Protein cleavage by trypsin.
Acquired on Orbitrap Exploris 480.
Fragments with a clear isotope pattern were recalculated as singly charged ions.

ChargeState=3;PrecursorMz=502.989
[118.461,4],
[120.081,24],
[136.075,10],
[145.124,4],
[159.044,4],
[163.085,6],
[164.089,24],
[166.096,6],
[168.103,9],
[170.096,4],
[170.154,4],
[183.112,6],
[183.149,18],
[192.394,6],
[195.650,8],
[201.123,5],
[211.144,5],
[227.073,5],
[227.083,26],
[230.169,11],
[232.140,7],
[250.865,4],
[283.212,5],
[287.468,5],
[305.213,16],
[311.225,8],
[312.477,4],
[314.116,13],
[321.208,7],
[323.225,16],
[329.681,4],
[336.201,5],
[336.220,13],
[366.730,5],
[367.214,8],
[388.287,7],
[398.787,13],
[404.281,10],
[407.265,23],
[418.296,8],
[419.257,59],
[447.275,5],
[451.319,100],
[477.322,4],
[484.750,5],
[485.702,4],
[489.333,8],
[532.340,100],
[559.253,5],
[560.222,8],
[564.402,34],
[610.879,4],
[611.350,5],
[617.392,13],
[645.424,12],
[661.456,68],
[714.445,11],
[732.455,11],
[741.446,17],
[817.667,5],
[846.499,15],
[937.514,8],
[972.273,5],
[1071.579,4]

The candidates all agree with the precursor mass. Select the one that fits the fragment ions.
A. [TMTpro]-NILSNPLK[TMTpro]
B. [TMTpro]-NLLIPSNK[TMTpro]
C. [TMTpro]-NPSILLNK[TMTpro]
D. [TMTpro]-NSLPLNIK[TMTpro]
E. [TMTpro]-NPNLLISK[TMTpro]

Answer: A

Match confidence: confident
Explained peaks: internal LS-H2O (183.112), internal PL-CO (183.149), internal LS (201.123), internal PL (211.144), intact tag (305.213), b1+ (419.257), y1+ (451.319), b2+ (532.340), y2+ (564.402), b3+ (645.424), y3+ (661.456), b4-H2O+ (714.445), b4+ (732.455), b5+ (846.499)